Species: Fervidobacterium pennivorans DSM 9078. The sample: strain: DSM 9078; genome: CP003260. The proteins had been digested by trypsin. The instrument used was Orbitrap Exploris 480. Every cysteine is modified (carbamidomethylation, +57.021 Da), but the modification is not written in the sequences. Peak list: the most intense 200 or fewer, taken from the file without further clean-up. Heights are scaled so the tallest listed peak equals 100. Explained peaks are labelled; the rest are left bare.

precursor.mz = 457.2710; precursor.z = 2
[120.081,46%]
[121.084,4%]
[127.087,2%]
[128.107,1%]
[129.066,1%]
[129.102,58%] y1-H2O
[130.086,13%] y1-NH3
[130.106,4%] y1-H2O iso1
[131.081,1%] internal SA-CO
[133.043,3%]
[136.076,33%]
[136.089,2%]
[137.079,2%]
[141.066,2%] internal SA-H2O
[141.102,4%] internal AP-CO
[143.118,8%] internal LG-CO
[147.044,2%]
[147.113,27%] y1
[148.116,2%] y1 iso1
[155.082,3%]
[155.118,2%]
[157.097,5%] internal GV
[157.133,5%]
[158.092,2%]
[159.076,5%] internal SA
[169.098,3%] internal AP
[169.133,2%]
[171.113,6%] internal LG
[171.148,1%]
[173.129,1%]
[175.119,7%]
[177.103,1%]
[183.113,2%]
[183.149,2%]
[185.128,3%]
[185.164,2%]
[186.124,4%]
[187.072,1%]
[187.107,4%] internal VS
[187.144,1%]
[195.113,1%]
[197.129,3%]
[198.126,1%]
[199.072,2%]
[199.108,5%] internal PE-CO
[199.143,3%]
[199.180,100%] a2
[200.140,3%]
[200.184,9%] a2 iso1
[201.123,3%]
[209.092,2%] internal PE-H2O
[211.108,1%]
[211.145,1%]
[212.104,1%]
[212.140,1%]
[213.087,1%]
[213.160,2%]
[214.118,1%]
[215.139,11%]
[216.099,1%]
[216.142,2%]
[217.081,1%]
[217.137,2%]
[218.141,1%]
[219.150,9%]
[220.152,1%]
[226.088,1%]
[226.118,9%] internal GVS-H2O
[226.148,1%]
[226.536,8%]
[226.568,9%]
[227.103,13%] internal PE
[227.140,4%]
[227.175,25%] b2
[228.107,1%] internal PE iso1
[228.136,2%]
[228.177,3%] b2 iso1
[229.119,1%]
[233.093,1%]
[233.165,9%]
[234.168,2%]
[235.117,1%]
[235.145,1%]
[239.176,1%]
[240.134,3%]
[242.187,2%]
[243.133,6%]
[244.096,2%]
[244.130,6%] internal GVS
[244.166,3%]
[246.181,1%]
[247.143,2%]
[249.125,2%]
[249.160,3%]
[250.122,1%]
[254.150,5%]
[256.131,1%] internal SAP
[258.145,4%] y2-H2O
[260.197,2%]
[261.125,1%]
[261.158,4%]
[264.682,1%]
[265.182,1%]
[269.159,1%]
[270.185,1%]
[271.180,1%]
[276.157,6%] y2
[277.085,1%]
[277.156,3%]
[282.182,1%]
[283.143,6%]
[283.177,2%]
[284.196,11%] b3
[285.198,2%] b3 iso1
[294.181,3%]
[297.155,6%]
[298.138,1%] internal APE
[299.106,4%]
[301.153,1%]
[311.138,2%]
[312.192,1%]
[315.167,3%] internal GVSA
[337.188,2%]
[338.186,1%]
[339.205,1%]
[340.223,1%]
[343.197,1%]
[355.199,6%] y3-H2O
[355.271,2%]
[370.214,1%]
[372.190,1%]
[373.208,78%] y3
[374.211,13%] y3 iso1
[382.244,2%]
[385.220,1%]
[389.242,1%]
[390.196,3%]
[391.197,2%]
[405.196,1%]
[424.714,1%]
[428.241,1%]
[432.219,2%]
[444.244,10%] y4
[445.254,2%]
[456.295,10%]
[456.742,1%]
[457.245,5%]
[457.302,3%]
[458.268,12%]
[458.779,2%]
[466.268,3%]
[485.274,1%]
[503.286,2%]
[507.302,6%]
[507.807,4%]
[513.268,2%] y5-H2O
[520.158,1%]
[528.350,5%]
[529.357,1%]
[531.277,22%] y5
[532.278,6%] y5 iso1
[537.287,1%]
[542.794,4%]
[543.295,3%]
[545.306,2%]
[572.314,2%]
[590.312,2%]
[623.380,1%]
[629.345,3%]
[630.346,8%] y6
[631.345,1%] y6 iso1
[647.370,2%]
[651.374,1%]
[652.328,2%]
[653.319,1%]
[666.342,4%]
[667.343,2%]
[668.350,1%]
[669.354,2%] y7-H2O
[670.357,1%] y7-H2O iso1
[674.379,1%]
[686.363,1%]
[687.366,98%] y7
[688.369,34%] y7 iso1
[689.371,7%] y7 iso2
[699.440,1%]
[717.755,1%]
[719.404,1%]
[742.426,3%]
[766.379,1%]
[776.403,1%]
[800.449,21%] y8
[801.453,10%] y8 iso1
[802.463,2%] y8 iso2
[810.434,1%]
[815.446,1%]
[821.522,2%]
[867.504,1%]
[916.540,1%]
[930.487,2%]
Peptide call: LLGVSAPEK - high, 99%
Formula: C41H72N10O13
Mass error: -0.6 ppm
Explained intensity: 60%
Backbone bonds with an ion: 8 of 8
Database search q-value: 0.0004
Protein: Arginine--tRNA ligase (argS, H9UA12)
Residues: 533-541
Organism: Fervidobacterium pennivorans
Order not fixed by the main ion series: none